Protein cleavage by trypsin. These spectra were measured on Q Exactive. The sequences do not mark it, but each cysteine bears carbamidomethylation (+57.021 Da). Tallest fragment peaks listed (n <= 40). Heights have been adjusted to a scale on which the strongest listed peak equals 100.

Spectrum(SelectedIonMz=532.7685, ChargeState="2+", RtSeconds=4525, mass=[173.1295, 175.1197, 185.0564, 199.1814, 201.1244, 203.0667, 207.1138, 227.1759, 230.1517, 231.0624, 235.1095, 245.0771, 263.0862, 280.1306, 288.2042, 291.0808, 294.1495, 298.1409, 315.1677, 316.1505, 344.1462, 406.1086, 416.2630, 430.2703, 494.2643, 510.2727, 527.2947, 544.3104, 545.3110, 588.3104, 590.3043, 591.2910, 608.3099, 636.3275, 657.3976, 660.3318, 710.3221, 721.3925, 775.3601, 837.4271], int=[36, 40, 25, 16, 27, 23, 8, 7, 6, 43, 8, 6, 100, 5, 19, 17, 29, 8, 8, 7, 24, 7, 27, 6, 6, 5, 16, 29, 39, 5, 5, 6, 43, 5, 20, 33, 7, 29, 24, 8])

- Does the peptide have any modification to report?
  Yes, namely oxidation on M8.

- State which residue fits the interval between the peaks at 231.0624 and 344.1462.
  Gap: 113.0838 | Match: leucine or isoleucine (L/I) | Residue mass: 113.0841

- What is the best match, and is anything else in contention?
  DDLLNSLM(ox)K, 99%

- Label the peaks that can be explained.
  294.1495 y2, 494.2643 y4, 608.3099 y5, 721.3925 y6, 231.0624 b2, 344.1462 b3, 230.1517 y2-CH4SO, 430.2703 y4-CH4SO, 544.3104 y5-CH4SO, 590.3043 y5-H2O, 657.3976 y6-CH4SO, 203.0667 a2, 316.1505 a3, 315.1677 internal LNS

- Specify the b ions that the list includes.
  b2 and b3.

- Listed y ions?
  y2, y4, y5 and y6.

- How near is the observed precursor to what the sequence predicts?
  Taking 532.7683 as the calculated m/z, the error equals +0.5 ppm.